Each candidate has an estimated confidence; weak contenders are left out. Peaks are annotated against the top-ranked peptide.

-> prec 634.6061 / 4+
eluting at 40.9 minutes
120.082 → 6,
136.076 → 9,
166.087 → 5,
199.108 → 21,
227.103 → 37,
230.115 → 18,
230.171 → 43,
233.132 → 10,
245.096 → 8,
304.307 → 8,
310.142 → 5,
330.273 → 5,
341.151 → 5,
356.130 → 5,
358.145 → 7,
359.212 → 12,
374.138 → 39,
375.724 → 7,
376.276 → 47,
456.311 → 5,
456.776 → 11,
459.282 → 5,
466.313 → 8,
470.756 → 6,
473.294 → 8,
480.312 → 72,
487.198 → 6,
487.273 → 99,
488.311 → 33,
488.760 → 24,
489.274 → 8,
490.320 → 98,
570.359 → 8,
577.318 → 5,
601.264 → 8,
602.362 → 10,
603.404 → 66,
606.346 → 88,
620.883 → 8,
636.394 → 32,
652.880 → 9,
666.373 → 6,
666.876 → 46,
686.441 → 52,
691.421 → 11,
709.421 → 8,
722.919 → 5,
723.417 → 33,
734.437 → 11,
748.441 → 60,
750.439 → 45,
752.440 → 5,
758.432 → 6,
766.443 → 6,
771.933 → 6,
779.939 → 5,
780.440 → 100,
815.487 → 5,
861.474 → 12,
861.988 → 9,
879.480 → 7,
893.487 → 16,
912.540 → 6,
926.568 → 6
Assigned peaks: 199.11 = int PE-CO | 227.10 = int PE | 230.17 = tag ion | 245.10 = int PM(ox) | 356.13 = int PM(ox)E-H2O | 374.14 = int PM(ox)E | 375.72 = y4^2 | 376.28 = y1 | 473.29 = y2-NH3 | 480.31 = b4^2 | 489.27 = b2 | 490.32 = y2 | 601.26 = int PM(ox)EIN | 603.40 = y3 | 666.88 = b7^2 | 686.44 = y4-CH4SO | 723.42 = b8^2 | 750.44 = y4 | 771.93 = b9-NH3^2 | 780.44 = b9^2 | 815.49 = y5-CH4SO | 861.47 = y5-H2O | 879.48 = y5 | 893.49 = b11^2 | 912.54 = y6-CH4SO
Proposed sequence: (tmt)-MQLK(tmt)PM(ox)EINPEM(ox)LNK(tmt) - 75%; else (tmt)-M(ox)QLK(tmt)PMEINPEM(ox)LNK(tmt) - 25%
Localization is not certain.
Species: Rattus norvegicus; Measured neutral mass: 2534.395 Da

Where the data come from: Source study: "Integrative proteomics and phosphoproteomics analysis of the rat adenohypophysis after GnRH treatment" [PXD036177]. The sample is from Rattus norvegicus. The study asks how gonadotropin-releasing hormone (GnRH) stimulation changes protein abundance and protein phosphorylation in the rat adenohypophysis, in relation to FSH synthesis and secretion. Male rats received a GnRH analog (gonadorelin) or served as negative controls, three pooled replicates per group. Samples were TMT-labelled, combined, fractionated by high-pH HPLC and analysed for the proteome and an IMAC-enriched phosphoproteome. Conditions of this sample: material: adenohypophysis; multiplexed conditions: negative control and GnRH (gonadorelin) treated. Digestion was done with trypsin. Recorded with HCD fragmentation (instrument: Q Exactive HF).